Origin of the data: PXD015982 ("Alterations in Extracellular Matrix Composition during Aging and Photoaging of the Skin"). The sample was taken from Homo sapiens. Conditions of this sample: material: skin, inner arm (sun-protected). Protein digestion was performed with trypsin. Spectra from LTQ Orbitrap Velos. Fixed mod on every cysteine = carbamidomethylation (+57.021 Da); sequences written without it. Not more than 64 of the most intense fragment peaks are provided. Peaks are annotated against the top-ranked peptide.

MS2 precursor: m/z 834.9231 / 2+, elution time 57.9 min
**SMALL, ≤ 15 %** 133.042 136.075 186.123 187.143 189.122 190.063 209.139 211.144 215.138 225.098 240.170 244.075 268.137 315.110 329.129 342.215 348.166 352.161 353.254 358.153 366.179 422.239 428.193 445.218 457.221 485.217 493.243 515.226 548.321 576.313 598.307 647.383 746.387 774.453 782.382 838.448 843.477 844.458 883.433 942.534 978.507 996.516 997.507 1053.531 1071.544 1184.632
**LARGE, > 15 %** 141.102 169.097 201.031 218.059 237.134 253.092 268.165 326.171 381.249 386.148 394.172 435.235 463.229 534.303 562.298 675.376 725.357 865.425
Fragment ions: [(218.059, "b2"), (386.148, "b4"), (1071.544, "y10"), (485.217, "b5"), (189.122, "y2"), (136.075, "immonium Y"), (190.063, "a2"), (457.221, "a5"), (358.153, "a4"), (315.110, "b3"), (598.307, "b6"), (1184.632, "y11"), (746.387, "y7"), (1053.531, "y10-18"), (133.042, "immonium C(cam)")]
Sequence: GCPAVLPIDHVYGTLG
Confidence: strong, 90%
Monoisotopic mass: 1667.8341 Da | Matched intensity: 16% | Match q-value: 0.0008 | Source protein: Periostin (POSTN, Q15063) | Location: 91-106 | Taxon: Homo sapiens | Peptide ends: one end was not made by the enzyme | Order taken from the database: G1-C2, P7-D9, H10-T14, L15-G16